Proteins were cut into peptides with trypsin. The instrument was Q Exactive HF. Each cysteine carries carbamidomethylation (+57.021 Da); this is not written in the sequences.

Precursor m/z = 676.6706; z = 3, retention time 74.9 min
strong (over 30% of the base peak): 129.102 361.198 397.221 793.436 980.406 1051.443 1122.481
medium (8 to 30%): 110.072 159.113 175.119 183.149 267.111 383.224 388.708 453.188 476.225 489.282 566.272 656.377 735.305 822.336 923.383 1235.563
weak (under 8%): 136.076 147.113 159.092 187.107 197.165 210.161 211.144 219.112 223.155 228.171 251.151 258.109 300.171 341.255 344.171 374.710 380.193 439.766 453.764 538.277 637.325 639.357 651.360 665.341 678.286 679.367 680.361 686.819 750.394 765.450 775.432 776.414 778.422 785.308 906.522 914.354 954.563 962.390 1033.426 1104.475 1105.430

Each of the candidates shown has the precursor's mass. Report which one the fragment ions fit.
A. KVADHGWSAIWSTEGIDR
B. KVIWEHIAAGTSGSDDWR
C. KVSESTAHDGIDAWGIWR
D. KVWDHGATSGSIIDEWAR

Which one? B, KVIWEHIAAGTSGSDDWR. Count the b and y ions that match: 2 for A, 20 for B, 3 for C and 2 for D.

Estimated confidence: very high, 99%
Interpreted peaks: [(110.07, "imm(H)"), (159.09, "imm(W)"), (175.12, "y1"), (210.16, "b2-H2O"), (211.14, "b2-NH3"), (223.16, "internal HI-CO"), (228.17, "b2"), (251.15, "internal HI"), (267.11, "internal EH"), (300.17, "internal IW"), (341.26, "b3"), (344.17, "y2-NH3"), (361.20, "y2"), (380.19, "internal EHI"), (388.71, "b6-NH3²⁺"), (397.22, "b6²⁺"), (453.19, "y8-H2O²⁺"), (453.76, "b7²⁺"), (476.23, "y3"), (489.28, "b8²⁺"), (566.27, "internal IWEH"), (656.38, "b5"), (678.29, "y5"), (686.82, "y13²⁺"), (735.31, "y6"), (775.43, "b6-H2O"), (776.41, "b6-NH3"), (793.44, "b6"), (822.34, "y7"), (906.52, "b7"), (923.38, "y8"), (962.39, "y9-H2O"), (980.41, "y9"), (1033.43, "y10-H2O"), (1051.44, "y10"), (1104.48, "y11-H2O"), (1122.48, "y11"), (1235.56, "y12")]